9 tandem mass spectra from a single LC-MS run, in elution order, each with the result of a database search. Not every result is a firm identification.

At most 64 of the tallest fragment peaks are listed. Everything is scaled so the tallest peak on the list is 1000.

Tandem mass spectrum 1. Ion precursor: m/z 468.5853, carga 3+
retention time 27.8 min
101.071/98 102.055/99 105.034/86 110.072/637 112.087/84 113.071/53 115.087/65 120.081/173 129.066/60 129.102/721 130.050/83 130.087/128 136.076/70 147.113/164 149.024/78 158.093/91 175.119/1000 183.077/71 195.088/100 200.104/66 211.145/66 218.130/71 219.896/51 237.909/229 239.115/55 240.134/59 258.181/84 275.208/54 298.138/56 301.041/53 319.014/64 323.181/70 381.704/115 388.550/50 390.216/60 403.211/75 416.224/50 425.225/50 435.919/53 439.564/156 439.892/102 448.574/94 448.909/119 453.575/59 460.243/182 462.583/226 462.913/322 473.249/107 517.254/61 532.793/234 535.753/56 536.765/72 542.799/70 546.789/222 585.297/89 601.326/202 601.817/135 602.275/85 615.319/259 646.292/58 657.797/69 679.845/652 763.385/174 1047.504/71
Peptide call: unidentified

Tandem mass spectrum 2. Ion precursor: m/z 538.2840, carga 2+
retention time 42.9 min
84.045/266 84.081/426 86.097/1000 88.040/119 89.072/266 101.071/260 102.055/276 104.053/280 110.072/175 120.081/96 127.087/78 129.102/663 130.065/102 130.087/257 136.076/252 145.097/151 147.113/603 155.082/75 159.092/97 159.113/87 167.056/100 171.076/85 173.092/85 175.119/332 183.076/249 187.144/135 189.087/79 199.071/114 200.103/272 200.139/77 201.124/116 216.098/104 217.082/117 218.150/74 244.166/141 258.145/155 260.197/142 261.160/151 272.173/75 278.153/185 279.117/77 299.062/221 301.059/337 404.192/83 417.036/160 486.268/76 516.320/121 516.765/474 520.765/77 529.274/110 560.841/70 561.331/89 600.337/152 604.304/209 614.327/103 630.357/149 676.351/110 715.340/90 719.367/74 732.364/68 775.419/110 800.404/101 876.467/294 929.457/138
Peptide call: AQTVDTEIAK (prob. 90%)
Monoisotopic mass: 1074.5557 Da
Ion assignments: imm. E-H2O 84.05 | imm. K-NH3 84.08 | imm. L/I 86.10 | imm. D 88.04 | imm. Q 101.07 | imm. E 102.06 | y1-H2O 129.10 | y1-NH3 130.09 | y1 147.11 | b2-NH3 183.08 | b2 200.10 | y2-H2O 200.14 | y2-NH3 201.12 | y2 218.15 | y6 676.35 | y7 775.42 | y8 876.47 | b9 929.46

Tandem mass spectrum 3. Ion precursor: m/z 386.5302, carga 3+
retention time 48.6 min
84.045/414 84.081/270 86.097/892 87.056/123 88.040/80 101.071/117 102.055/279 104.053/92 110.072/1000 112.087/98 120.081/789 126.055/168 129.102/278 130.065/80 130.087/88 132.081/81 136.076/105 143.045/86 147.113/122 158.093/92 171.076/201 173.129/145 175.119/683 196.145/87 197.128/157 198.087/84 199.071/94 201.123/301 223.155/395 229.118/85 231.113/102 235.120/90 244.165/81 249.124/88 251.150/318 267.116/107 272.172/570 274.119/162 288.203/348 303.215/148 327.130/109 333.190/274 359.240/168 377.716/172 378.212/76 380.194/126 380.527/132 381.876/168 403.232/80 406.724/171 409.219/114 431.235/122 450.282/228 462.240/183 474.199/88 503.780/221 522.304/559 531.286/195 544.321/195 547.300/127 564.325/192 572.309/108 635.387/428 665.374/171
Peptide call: no peptide assigned

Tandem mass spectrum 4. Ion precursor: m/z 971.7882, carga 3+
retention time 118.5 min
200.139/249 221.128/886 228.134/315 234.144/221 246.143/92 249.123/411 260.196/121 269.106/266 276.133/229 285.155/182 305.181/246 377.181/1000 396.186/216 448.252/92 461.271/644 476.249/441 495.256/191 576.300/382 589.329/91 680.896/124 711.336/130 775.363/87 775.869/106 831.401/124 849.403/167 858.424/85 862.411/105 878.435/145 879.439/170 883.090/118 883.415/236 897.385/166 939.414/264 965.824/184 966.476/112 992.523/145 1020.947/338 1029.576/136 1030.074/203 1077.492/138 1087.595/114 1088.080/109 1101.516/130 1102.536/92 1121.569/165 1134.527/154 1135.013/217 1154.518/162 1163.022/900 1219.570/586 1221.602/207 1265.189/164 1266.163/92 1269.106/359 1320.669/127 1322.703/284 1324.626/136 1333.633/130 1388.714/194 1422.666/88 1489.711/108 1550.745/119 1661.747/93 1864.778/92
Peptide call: unknown

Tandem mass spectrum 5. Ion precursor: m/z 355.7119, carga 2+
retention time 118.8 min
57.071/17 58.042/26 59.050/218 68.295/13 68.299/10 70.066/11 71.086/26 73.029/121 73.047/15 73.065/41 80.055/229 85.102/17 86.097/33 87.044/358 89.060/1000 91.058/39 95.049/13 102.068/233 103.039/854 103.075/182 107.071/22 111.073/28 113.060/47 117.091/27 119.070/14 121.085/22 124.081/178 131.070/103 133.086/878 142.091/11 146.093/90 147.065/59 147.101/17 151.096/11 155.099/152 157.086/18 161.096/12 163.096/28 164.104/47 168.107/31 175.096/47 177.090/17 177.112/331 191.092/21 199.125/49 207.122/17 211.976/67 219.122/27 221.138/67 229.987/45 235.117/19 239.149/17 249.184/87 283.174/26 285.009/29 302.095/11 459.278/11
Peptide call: unknown

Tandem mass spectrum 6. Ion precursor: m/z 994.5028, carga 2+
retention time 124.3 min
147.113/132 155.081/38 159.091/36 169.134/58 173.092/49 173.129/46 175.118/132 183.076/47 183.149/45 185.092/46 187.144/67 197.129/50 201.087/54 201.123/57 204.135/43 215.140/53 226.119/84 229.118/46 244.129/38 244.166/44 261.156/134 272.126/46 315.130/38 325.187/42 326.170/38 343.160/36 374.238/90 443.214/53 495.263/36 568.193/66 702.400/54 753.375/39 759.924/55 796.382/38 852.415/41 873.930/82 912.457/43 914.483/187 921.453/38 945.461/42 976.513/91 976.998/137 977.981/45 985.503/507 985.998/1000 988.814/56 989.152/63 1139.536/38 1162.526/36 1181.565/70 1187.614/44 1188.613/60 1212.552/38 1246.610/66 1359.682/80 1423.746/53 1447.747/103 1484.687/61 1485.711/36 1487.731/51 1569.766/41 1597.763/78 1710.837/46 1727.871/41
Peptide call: unassigned

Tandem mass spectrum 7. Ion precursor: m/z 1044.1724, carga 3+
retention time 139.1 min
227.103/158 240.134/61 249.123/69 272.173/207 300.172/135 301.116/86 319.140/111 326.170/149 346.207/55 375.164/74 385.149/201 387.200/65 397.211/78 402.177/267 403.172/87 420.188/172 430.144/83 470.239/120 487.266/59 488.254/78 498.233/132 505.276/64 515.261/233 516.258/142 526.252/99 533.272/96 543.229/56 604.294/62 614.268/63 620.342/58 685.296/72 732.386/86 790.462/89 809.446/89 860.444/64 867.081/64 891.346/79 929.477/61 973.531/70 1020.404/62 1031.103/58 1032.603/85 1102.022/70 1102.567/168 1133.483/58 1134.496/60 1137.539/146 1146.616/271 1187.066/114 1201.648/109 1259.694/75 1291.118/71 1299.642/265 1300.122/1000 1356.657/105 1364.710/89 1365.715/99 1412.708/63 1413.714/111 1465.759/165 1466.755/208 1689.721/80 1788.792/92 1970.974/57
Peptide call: GQDMETEAHQNKLEEMINELAVAMTAVK (prob. 60%)
Ion assignments: b3 301.12 | y6 620.34 | b12++ 685.30 | y8 790.46 | y11 1146.62 | y12 1259.69

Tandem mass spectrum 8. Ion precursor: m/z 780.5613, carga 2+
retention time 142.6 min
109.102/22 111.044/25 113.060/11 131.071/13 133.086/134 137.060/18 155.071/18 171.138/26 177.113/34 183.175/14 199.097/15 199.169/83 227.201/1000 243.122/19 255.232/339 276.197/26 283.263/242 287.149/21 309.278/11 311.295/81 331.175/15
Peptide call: none found

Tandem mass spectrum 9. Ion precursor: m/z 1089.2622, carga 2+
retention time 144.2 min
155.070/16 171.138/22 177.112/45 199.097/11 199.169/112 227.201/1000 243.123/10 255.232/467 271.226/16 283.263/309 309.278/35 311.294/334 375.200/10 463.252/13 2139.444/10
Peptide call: none found

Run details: Organisms in this study: Homo sapiens and Mus musculus. The enzyme used for digestion was trypsin. Mass spectrometer: Q Exactive.